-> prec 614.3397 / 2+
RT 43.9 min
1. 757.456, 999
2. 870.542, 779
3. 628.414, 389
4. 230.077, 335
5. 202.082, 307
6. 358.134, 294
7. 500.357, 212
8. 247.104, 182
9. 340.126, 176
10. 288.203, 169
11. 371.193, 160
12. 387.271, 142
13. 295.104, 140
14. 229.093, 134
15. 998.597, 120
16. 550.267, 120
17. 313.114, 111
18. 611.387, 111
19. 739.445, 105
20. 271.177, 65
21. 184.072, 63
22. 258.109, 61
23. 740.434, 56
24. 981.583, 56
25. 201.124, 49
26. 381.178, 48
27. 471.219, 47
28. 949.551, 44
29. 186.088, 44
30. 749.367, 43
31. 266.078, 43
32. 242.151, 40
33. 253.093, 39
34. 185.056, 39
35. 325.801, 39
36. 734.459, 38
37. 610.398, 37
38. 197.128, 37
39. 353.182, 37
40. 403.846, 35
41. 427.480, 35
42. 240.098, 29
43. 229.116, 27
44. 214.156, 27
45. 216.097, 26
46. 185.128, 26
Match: [+57.0215]-DGQIEQLVLR (likely, 65%); or D[+57.0215]GQIEQLVLR (long shot, 10%); or something unlisted (long shot, 25%)
Observed mass: 1226.665 Da
Explained peaks, assuming the first:
mz,ion
186.088,internal-GQ
202.082,a2
214.156,internal-QI-CO
230.077,b2
240.098,internal-EQ-H2O
242.151,internal-QI
258.109,internal-EQ
271.177,y2-NH3
288.203,y2
340.126,b3-H2O
353.182,internal-QIE-H2O
358.134,b3
371.193,internal-QIE
387.271,y3
471.219,b4
500.357,y4
611.387,y5-NH3
628.414,y5
739.445,y6-H2O
740.434,y6-NH3
757.456,y6
870.542,y7
998.597,y8

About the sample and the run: Enzymatic digestion was performed using trypsin. Instrument: Q Exactive; fragmentation: HCD.